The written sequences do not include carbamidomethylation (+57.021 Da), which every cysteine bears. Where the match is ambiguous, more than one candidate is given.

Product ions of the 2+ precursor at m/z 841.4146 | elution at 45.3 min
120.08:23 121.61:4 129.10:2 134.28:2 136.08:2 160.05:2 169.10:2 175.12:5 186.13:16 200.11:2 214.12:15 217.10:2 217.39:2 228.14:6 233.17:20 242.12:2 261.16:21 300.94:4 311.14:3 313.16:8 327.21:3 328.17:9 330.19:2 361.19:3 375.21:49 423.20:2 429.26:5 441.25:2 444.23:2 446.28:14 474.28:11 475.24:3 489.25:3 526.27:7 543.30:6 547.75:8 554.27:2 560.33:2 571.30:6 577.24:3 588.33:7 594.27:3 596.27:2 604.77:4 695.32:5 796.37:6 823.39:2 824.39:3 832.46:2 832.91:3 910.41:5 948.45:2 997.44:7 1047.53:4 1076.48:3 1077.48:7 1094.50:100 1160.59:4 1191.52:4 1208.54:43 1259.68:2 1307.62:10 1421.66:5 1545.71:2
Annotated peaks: 120.08 imm F, 175.12 y1, 186.13 internal NV-CO, 214.12 internal NV, 228.14 internal LN, 233.17 a2, 261.16 b2, 327.21 internal LNV, 328.17 internal NVN, 375.21 b3, 441.25 internal LNVN, 446.28 a4, 474.28 b4, 547.75 y9++, 560.33 a5, 571.30 b5-NH3, 577.24 y4-NH3, 588.33 b5, 594.27 y4, 596.27 y10-NH3++, 604.77 y10++, 695.32 y5, 796.37 y6, 910.41 y7, 997.44 y8, 1076.48 y9-H2O, 1077.48 y9-NH3, 1094.50 y9, 1191.52 y10-NH3, 1208.54 y10, 1307.62 y11, 1421.66 y12
Candidate: FLNVNPSNTTW(+31.99)SNR, probability 0.85
Modifications: dioxidation on W11; Calculated mass: 1680.7856 Da; Precursor error: +17.3 ppm; Bond coverage: 10 of 13; Species: Brochothrix thermosphacta; Measured neutral mass: 1680.815 Da; Stretches of unproven order: F1-L2, W11-N13

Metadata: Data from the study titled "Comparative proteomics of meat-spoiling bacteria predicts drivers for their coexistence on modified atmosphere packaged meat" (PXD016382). The sample: material: bacterial cells; medium: meat simulation medium; time: exponential growth phase. The peptides come from proteins digested with trypsin. Peptides were fragmented with HCD and the spectra were recorded on Q Exactive HF-X.